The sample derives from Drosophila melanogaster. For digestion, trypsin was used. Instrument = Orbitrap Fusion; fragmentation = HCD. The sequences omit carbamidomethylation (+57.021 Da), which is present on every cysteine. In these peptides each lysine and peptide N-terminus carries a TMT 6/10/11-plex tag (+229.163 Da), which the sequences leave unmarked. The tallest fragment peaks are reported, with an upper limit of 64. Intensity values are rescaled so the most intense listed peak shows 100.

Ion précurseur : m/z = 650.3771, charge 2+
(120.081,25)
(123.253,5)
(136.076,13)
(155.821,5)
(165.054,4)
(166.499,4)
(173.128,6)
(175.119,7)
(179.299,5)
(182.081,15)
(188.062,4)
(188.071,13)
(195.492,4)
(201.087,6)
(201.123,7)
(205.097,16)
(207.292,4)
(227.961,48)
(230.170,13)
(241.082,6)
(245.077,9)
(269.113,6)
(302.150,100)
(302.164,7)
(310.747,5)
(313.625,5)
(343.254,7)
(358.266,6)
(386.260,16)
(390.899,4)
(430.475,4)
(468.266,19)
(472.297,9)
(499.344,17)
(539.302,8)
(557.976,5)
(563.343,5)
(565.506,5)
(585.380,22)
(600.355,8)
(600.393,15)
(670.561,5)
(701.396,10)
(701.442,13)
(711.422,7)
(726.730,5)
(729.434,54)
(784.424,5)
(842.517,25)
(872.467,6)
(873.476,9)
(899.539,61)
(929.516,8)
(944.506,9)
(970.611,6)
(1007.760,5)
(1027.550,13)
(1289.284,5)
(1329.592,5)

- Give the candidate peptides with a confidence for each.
  GVLTELGVPW [99%]

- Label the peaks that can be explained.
  302.150 (y2), 899.539 (b7), 729.434 (b5), 842.517 (b6), 499.344 (b3), 205.097 (y1), 386.260 (b2), 600.393 (b4), 230.170 (intact tag), 701.442 (a5), 711.422 (b5-18), 358.266 (a2)